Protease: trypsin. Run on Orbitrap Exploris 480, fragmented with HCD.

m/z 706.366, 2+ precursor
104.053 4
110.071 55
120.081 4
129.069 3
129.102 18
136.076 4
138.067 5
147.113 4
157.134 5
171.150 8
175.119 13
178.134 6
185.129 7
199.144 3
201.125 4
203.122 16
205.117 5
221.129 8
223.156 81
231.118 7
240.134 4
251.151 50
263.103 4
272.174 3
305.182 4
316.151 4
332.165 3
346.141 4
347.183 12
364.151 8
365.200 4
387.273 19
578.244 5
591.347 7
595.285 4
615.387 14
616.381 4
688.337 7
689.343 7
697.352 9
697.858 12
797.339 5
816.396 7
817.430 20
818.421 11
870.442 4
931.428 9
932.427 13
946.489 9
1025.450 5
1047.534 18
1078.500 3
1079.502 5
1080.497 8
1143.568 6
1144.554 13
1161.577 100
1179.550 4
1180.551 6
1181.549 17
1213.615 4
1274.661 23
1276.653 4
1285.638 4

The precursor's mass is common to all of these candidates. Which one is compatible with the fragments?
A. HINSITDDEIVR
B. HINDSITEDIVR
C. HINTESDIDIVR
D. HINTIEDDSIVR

Choice C, HINTESDIDIVR.

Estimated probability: 0.99
What each peak is:
mz,ion
175.119,y1
387.273,y3
615.387,y5
946.489,y8
1047.534,y9
1161.577,y10
1274.661,y11
251.151,b2
595.285,b5
797.339,b7
1025.450,b9
1143.568,y10-H2O
1144.554,y10-NH3
347.183,b3-H2O
223.156,a2
697.352,p-H2O²⁺
697.858,p-NH3²⁺
316.151,int(SDI)
110.071,imm(H)
Apparently also in the isolation window: MVTFDGGSQNTPR/2 at m/z 705.33, with b2 231.118, y2 272.174, b3 332.165, y8 816.396, y9 931.428, y10 1078.500